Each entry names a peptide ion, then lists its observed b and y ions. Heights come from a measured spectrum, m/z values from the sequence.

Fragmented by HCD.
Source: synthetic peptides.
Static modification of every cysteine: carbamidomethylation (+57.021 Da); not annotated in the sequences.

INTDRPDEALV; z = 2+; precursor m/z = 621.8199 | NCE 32
-----
118.086   110 y1
228.134   100 b2
231.170   140 y2
471.220   100 b8²⁺
506.738   50 b9²⁺
600.310   50 b5
799.431   30 y7
812.390   140 b7
914.458   50 y8
941.432   370 b8
1012.469   999 b9
1015.505   240 y9
1125.553   170 b10
1129.548   150 y10
-----

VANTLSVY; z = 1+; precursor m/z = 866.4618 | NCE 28
-----
171.113   100 b2
281.150   100 y2
285.156   500 b3
386.203   999 b4
481.266   929 y4
499.287   569 b5
586.320   380 b6
685.388   270 b7
-----

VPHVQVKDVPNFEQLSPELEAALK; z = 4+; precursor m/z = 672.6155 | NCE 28
-----
147.113   30 y1
197.128   40 b2
260.197   20 y2
331.234   30 y3
334.187   40 b3
402.271   70 y4
405.228   10 b11³⁺
433.256   30 b4
435.750   699 y8²⁺
452.256   20 b8²⁺
454.251   30 b12³⁺
479.266   100 y9²⁺
497.265   70 b13³⁺
501.790   70 b9²⁺
531.314   70 y5
539.951   20 b14³⁺
561.314   40 b5
577.646   20 b15³⁺
599.838   20 y11²⁺
606.656   110 b16³⁺
607.338   270 b11²⁺
644.398   140 y6
660.383   50 b6
664.359   20 y12²⁺
680.872   230 b12²⁺
737.893   20 y13²⁺
745.394   250 b13²⁺
752.402   10 y20³⁺
773.440   100 y7
786.409   10 b21³⁺
809.423   609 b14²⁺
843.441   20 y15²⁺
865.965   180 b15²⁺
870.493   999 y8
903.505   30 b8
909.481   80 b16²⁺
957.525   280 y9
1002.573   60 b9
1022.529   20 b18²⁺
1070.609   70 y10
1198.668   20 y11
-----

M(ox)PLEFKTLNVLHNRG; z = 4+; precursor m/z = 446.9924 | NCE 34
-----
232.140   30 y2
242.125   270 y4²⁺
245.095   40 b2
298.667   130 y5²⁺
346.183   350 y3
348.201   50 y6²⁺
358.180   40 b3
384.560   20 y10³⁺
405.222   220 y7²⁺
433.582   80 y11³⁺
461.764   190 y8²⁺
476.597   30 y12³⁺
483.242   999 y4
512.288   270 y9²⁺
546.642   60 y14³⁺
576.336   130 y10²⁺
596.326   529 y5
649.870   90 y11²⁺
695.395   130 y6
714.391   60 y12²⁺
770.933   30 y13²⁺
809.438   190 y7
922.522   50 y8
1023.569   80 y9
-----

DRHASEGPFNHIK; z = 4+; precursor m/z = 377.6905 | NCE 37
-----
147.113   400 y1
199.132   100 y3²⁺
205.101   440 b3²⁺
240.619   290 b4²⁺
260.197   220 y2
272.135   749 b2
284.135   579 b5²⁺
329.687   20 y5²⁺
348.657   210 b6²⁺
377.167   909 b7²⁺
378.214   100 y6²⁺
397.256   210 y3
406.724   20 y7²⁺
409.194   999 b3
425.694   60 b8²⁺
480.231   519 b4
511.299   170 y4
567.263   170 b5
658.367   140 y5
696.306   110 b6
753.327   529 b7
812.441   50 y7
1111.492   20 b10
-----

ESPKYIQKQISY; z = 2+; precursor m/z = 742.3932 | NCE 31
-----
182.081   460 y1
217.082   210 b2
269.113   999 y2
382.197   130 y3
440.250   50 y7²⁺
442.230   80 b4
487.769   220 b8²⁺
510.256   120 y4
551.798   410 b9²⁺
585.830   240 y9²⁺
605.293   360 b5
608.340   180 b10²⁺
634.356   909 y10²⁺
638.351   410 y5
651.856   110 b11²⁺
677.872   130 y11²⁺
718.377   280 b6
766.409   220 y6
846.436   200 b7
879.493   200 y7
974.531   230 b8
1042.557   250 y8
1102.589   130 b9
1170.652   90 y9
1215.673   70 b10
1267.704   80 y10
-----

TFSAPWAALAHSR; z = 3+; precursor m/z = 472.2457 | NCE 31
-----
175.119   80 y1
200.109   20 y3²⁺
235.627   20 y4²⁺
249.123   210 b2
262.151   60 y2
292.169   20 y5²⁺
327.688   20 y6²⁺
336.155   40 b3
363.206   30 y7²⁺
399.210   140 y3
456.246   90 y8²⁺
470.247   300 y4
504.772   999 y9²⁺
540.291   80 y10²⁺
583.331   240 y5
583.807   70 y11²⁺
654.368   370 y6
725.405   619 y7
911.485   210 y8
1008.537   110 y9
-----

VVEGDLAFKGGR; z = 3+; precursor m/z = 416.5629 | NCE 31
-----
175.119   150 y1
199.144   300 b2
209.132   20 y4²⁺
232.140   50 y2
282.666   120 y5²⁺
289.162   539 y3
318.185   190 y6²⁺
328.187   10 b3
374.727   340 y7²⁺
417.257   709 y4
432.240   120 y8²⁺
460.751   450 y9²⁺
525.272   759 y10²⁺
564.325   999 y5
574.807   150 y11²⁺
635.362   909 y6
748.446   210 y7
863.473   100 y8
920.495   310 y9
1049.537   60 y10
-----